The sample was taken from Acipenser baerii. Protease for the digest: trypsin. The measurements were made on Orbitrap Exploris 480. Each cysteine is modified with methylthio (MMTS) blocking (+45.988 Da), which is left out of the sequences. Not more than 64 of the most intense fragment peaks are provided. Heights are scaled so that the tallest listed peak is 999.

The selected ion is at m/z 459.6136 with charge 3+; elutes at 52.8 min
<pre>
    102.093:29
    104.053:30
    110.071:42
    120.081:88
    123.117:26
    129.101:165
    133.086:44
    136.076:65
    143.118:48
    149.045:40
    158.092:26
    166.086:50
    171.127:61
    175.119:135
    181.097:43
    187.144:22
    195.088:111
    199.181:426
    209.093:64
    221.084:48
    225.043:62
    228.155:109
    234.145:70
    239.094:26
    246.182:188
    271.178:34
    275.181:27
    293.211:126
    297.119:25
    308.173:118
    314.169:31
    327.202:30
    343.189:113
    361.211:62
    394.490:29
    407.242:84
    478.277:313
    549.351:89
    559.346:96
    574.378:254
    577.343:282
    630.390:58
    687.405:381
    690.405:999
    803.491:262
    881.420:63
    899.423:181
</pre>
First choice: GHIVAVIGAVVDVK
Assignment confidence: confident
Also possible: n/a
Molecular formula: C63H109N17O17 | Monoisotopic mass: 1375.8187 Da | Precursor mass error: +0.2 ppm | Matched intensity: 36% | Bonds covered: 10 of 13 | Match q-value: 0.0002 | Residues whose order the peaks leave open: G1-H2, V13-K14
Peak labels: [(246.182, "y2"), (361.211, "y3"), (559.346, "y5"), (630.390, "y6"), (687.405, "y7"), (195.088, "b2"), (308.173, "b3"), (407.242, "b4"), (478.277, "b5"), (577.343, "b6"), (129.101, "y1-H2O"), (549.351, "a6"), (314.169, "VVD internal"), (327.202, "GAVV internal"), (110.071, "imm H")]